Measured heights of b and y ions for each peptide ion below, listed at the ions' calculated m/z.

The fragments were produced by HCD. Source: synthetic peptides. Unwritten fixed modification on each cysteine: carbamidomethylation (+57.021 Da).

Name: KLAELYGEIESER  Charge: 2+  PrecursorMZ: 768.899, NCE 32
175.119 221 y1
242.186 165 b2
304.162 26 y2
313.223 115 b3
391.194 183 y3
442.266 117 b4
491.727 7 y8(2+)
520.236 100 y4
548.269 7 y9(2+)
555.350 166 b5
633.320 190 y5
718.413 108 b6
762.363 89 y6
775.435 19 b7
819.384 786 y7
904.477 51 b8
982.448 999 y8
1017.562 30 b9
1095.532 524 y9
1146.604 31 b10
1224.574 363 y10
1233.636 14 b11
1295.611 914 y11
1362.679 13 b12
1408.695 342 y12

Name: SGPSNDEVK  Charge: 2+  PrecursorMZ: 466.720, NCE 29
145.061 97 b2
147.113 154 y1
242.114 21 b3
246.181 134 y2
346.167 5 y6(2+)
375.224 30 y3
394.693 999 y7(2+)
423.204 117 y8(2+)
490.251 28 y4
604.294 119 y5
691.326 434 y6
788.378 214 y7
845.400 36 y8

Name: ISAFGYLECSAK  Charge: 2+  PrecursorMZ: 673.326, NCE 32
147.113 376 y1
201.123 324 b2
218.150 66 y2
272.160 139 b3
305.182 147 y3
465.213 424 y4
537.750 34 y9(2+)
594.255 385 y5
639.314 28 b6
707.339 450 y6
870.403 251 y7
927.424 999 y8
1074.492 422 y9
1145.530 232 y10
1232.562 289 y11

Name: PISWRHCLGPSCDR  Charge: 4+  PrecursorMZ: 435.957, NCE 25
175.119 101 y1
211.144 80 b2
225.592 21 y3(2+)
290.146 130 y2
313.154 100 b7(3+)
317.634 327 y5(2+)
346.145 67 y6(2+)
350.848 96 b8(3+)
369.855 374 b9(3+)
389.211 82 b6(2+)
402.206 14 b10(3+)
431.217 63 b11(3+)
450.177 436 y3
469.227 452 b7(2+)
510.894 67 y12(3+)
525.769 103 b8(2+)
537.209 686 y4
548.589 58 y13(3+)
554.279 999 b9(2+)
634.261 372 y5
640.357 14 b5
646.322 59 b11(2+)
691.283 212 y6
777.415 19 b6

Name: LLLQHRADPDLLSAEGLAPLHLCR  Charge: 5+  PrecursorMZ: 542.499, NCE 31
175.119 30 y1
227.175 126 b2
265.815 8 y6(3+)
293.150 113 y4(2+)
335.150 56 y2
340.259 18 b3
349.692 39 y5(2+)
387.212 12 b10(3+)
389.210 25 y10(3+)
398.218 629 y6(2+)
433.737 339 y7(2+)
448.234 115 y3
468.318 13 b4
474.275 162 b8(2+)
490.279 45 y8(2+)
491.612 10 b13(3+)
518.790 378 y9(2+)
522.801 21 b9(2+)
580.315 999 b10(2+)
583.311 189 y10(2+)
585.293 221 y4
605.377 9 b5
618.830 70 y11(2+)
636.857 789 b11(2+)
662.346 117 y12(2+)
693.399 180 b12(2+)
698.377 87 y5
718.888 13 y13(2+)
736.915 99 b13(2+)
761.478 8 b6
772.433 30 b14(2+)
775.430 7 y14(2+)
795.429 558 y6
832.515 9 b7
865.465 7 b16(2+)
866.466 171 y7
947.542 108 b8
979.551 7 y8
1036.572 32 y9
1159.622 53 b10
1165.615 10 y10
1272.706 23 b11